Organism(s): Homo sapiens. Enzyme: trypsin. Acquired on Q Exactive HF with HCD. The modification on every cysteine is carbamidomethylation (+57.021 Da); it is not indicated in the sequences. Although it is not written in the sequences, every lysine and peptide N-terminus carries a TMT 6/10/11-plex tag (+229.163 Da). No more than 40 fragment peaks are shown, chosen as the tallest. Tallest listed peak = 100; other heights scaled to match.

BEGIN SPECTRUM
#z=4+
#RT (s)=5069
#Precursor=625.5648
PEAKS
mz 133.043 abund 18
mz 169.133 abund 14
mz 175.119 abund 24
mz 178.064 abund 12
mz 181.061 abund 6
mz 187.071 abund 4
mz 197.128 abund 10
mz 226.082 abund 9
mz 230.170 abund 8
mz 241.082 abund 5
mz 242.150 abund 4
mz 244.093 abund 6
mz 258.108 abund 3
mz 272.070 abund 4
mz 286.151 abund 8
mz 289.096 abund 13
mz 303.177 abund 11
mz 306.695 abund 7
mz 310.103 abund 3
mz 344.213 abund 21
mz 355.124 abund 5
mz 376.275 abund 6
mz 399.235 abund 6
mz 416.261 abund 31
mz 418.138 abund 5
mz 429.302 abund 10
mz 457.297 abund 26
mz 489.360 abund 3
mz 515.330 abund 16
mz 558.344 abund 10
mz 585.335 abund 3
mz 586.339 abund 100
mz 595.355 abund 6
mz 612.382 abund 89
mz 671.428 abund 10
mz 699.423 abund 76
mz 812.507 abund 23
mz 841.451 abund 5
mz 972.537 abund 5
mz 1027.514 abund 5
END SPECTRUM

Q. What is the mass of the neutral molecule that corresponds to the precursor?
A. It comes to 2498.230 Da, via (m/z − 1.00728) × 4.

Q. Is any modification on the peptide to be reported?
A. No modification to report.

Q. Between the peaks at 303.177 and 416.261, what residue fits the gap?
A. The two peaks differ by 113.084; this matches leucine or isoleucine (L/I), residue mass 113.084.

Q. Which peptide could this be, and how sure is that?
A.
1. NIELICQENEGENDPVLQR	99%

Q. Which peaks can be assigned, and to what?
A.
  133.043 Imm-C(cam)
  169.133 internal PV-CO
  175.119 y1+
  187.071 internal EG
  197.128 internal PV
  226.082 internal EN-H2O
  230.170 intact tag
  242.150 internal LQ
  244.093 internal EN
  258.108 internal QE
  286.151 y2-NH3+
  289.096 internal CQ
  303.177 y2+
  306.695 y5++
  344.213 b1+
  399.235 y3-NH3+
  416.261 y3+
  418.138 internal CQE
  429.302 a2+
  457.297 b2+
  515.330 y4+
  558.344 a3+
  586.339 b3+
  595.355 y5-NH3+
  612.382 y5+
  671.428 a4+
  699.423 b4+
  812.507 b5+
  841.451 y7+
  972.537 b6+
  1027.514 y9+

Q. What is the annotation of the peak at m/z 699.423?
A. m/z 699.423, ion b4+, the first 4 residues (NIEL), charge 1+.

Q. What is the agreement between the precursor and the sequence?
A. Calculation gives m/z 625.5641, hence an error of +1.1 ppm.

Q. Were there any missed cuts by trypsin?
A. No missed cleavages.

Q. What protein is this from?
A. Microtubule-associated protein RP/EB family member 1 (MAPRE1, Q15691), residues 223 to 241.